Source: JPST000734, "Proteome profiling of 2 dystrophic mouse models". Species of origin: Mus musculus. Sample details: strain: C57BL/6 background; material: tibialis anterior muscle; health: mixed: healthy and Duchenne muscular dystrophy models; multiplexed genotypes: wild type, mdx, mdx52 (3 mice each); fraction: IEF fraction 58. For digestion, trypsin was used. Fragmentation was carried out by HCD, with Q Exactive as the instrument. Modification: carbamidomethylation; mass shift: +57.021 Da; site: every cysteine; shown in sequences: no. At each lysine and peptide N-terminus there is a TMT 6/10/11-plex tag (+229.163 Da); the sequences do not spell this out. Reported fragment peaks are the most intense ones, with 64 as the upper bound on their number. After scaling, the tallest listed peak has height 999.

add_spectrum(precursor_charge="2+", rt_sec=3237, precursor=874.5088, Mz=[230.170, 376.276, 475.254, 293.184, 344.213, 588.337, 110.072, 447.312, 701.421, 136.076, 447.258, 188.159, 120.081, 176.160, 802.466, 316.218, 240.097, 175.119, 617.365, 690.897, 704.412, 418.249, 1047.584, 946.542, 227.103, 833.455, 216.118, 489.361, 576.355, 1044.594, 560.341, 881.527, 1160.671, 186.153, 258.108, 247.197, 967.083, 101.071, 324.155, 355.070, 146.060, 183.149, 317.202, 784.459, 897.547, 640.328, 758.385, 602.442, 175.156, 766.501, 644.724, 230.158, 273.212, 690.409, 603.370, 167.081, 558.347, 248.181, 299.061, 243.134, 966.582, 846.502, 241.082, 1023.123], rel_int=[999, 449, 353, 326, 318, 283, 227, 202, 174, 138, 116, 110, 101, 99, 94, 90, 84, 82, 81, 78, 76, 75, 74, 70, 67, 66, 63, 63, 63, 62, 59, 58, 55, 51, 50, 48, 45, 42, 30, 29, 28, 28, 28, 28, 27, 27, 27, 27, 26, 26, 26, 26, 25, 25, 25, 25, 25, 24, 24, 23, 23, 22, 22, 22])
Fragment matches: Q immonium at 101.071, tag ion at 230.170, int EQ-H2O at 240.097, int LE at 243.134, int EQ at 258.108, a1 at 316.218, b1 at 344.213, y1 at 376.276, a2 at 447.258, y2 at 447.312, b2 at 475.254, y3-H2O at 558.347, a3 at 560.341, y3 at 576.355, b3 at 588.337, b4 at 701.421, y4 at 704.412, b5-H2O at 784.459, b5 at 802.466, y5 at 833.455, b6-H2O at 897.547, y6 at 946.542, b7 at 1044.594, y7 at 1047.584, y8 at 1160.671
Rank 1: NMLLTLEQEAK
P(correct): 0.99
PTMs: only the fixed ones
Calculated mass: 1746.9956 Da
Explained intensity: 63%
Cleavages seen: 10 of 10
Protein's organism: Mus musculus
Order not shown by the fragments: none